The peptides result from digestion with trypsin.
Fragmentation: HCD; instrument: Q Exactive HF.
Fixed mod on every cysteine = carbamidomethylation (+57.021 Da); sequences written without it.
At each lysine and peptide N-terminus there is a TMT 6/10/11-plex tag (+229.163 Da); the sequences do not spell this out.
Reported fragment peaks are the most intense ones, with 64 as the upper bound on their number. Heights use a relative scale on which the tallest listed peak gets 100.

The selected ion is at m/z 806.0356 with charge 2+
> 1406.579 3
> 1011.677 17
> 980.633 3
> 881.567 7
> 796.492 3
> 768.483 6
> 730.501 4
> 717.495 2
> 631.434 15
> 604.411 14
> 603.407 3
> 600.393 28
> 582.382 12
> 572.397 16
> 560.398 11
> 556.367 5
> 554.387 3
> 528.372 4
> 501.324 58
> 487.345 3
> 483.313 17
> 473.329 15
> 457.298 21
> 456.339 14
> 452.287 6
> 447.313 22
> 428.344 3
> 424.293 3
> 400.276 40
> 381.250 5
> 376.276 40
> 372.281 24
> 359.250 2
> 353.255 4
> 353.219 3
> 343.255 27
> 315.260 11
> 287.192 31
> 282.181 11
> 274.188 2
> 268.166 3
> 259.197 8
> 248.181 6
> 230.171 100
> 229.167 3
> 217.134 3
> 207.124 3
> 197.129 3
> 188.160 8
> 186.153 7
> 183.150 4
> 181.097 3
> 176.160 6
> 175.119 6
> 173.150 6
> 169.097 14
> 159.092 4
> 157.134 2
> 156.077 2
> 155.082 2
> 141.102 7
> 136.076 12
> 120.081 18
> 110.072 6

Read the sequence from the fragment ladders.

Taking the precursor at m/z 806.0356 with its charge of 2+, we get a neutral mass of 1610.057 Da.

Starting from water plus a proton (19.018), the y series reads from the C-terminus:
y1 376.276: +357.258 = K(+229.16)
y2 447.313: +71.037 = A
y3 560.398: +113.085 = L/I
y4 631.434: +71.036 = A
y5 730.501: +99.067 = V
y? 1011.677: +281.176 = an unresolved gap
Last y -> MH+ (whole peptide): 599.39 = an unresolved gap

The b ladder begins at 1.007 (a proton) and is read from the N-terminus:
b1 287.192: +286.185 = G with the terminal +229.16
b2 400.276: +113.084 = L/I
b3 501.324: +101.048 = T
b4 600.393: +99.069 = V
b6 768.483: +168.090 = possibly A + P
b7 881.567: +113.084 = L/I
b8 980.633: +99.066 = V

That gives GLTV[168.090]LVALAK; these steps do not settle the rest. Mass does not tell L from I, so L stands for either.

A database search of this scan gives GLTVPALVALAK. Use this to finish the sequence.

168.090: PA, 168.090 by calculation
Its calculated mass is 1610.054 Da, and the precursor gives 1610.057.

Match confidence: 0.99
What each peak is: 141.102: internal PA-CO | 169.097: internal PA | 197.129: internal VP | 230.171: cleaved tag | 259.197: a1 | 268.166: internal VPA | 282.181: internal PAL | 287.192: b1 | 359.250: y1-NH3 | 372.281: a2 | 376.276: y1 | 381.250: internal VPAL | 400.276: b2 | 447.313: y2 | 452.287: internal PALVA | 473.329: a3 | 483.313: b3-H2O | 501.324: b3 | 560.398: y3 | 572.397: a4 | 582.382: b4-H2O | 600.393: b4 | 631.434: y4 | 730.501: y5 | 768.483: b6 | 881.567: b7 | 980.633: b8 | 1011.677: y8